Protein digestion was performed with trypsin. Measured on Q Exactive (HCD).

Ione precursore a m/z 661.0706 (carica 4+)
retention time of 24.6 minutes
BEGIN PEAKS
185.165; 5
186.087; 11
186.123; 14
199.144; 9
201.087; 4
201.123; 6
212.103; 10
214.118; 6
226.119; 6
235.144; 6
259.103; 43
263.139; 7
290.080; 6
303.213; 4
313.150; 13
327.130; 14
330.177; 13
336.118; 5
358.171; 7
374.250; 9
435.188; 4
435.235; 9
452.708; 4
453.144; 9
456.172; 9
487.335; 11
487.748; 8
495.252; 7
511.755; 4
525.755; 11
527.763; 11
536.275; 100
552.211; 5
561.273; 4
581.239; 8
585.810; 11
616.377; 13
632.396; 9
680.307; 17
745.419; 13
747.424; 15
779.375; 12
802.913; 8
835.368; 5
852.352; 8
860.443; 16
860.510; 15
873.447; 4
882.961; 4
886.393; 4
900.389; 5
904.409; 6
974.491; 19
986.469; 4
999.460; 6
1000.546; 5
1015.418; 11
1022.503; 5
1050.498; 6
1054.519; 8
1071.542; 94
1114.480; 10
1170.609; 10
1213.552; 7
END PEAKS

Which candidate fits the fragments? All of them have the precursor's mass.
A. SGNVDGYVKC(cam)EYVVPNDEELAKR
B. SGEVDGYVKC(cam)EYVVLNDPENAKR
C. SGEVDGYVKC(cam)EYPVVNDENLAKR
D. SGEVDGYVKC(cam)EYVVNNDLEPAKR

A
The number of matched b and y ions is 14 for A, 2 for B, 3 for C and 2 for D.

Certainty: secure, 99%
Peak labels: 536.275 y9^2, 1071.542 y9, 259.103 b3, 974.491 y8, 860.443 y7, 186.123 internal NV-CO, 327.130 internal PND, 616.377 y5, 745.419 y6, 330.177 a4, 585.810 y10^2, 487.335 y4, 527.763 y9-NH3^2, 212.103 internal PN, 1170.609 y10, 374.250 y3, 199.144 internal VV, 456.172 b5-NH3, 453.144 internal C(cam)EY, 581.239 internal KC(cam)EY, 487.748 y8^2, 1054.519 y9-NH3, 358.171 b4, 263.139 internal YV, 290.080 internal C(cam)E, 214.118 internal NV, 235.144 internal YV-CO, 336.118 internal DGY, 552.211 internal C(cam)EYV, 435.188 internal VDGY, 303.213 y2